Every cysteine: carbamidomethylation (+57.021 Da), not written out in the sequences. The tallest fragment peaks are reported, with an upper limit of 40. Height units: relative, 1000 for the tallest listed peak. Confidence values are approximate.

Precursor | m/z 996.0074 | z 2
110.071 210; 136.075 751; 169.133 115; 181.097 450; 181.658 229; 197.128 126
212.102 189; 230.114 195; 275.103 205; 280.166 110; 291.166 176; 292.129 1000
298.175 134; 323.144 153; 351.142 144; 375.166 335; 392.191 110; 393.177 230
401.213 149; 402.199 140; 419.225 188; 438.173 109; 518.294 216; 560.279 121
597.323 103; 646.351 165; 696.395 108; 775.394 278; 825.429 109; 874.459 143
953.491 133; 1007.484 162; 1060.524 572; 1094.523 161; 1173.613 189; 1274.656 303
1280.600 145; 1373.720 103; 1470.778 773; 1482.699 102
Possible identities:
1. YQTQPVTLGEVEQVQSGK [99%]
Molecular formula: C86H139N23O31; Monoisotopic mass: 1990.0007 Da; Mass error: -0.2 ppm; Bonds covered: 13 of 17; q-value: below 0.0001; Protein match: Supervillin (Svil, Q8K4L3); Protein positions: 809-826; Taxon: Mus musculus
Assignments:
291.166,y3
419.225,y4
518.294,y5
646.351,y6
775.394,y7
874.459,y8
1060.524,y10
1173.613,y11
1274.656,y12
1373.720,y13
1470.778,y14
292.129,b2
393.177,b3
401.213,y4-18
402.199,y4-17
275.103,b2-17
375.166,b3-18
169.133,internal PV-28
197.128,internal PV
212.102,internal QT-18
230.114,internal QT
280.166,internal PVT-18
298.175,internal PVT
597.323,internal PVTLGE
136.075,imm. Y

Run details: organism=Mus musculus. Sample details: material: keratinocytes; genotype: Cre-inducible TurboID-MAP3K1 transgenic. Digested with trypsin. These are HCD spectra acquired on Orbitrap Eclipse.